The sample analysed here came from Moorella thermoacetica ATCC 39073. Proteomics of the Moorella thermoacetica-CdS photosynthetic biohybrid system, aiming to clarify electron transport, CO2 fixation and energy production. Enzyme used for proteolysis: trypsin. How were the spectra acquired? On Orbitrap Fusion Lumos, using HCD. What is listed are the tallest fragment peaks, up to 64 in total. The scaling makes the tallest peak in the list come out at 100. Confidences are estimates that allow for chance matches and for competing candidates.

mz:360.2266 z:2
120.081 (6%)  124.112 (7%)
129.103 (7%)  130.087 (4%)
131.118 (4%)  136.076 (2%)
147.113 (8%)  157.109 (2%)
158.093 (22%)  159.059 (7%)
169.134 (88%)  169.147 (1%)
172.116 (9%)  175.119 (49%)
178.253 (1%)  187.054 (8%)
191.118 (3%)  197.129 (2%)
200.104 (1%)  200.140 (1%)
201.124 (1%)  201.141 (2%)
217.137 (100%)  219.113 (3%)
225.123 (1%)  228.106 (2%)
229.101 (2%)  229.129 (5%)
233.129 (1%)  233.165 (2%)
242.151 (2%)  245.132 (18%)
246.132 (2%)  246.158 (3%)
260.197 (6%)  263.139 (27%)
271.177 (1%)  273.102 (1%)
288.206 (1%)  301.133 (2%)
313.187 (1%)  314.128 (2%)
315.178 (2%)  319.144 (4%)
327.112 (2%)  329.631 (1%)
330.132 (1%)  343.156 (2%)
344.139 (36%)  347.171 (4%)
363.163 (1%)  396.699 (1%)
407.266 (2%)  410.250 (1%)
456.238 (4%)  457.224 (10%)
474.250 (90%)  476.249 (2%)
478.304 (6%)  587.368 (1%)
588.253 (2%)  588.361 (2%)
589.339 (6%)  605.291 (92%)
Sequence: ALGAFLK
P(correct): 0.90
PTMs: none
Theoretical neutral mass: 718.4378 Da
Explained intensity: 6%
Backbone bonds with an ion: 4 of 6
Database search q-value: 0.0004
Order taken from the database: A1-G3
Annotation: 120.081 is imm. F; 129.103 is y1-H2O; 130.087 is y1-NH3; 147.113 is y1; 242.151 is b3; 260.197 is y2; 313.187 is b4; 407.266 is y3; 478.304 is y4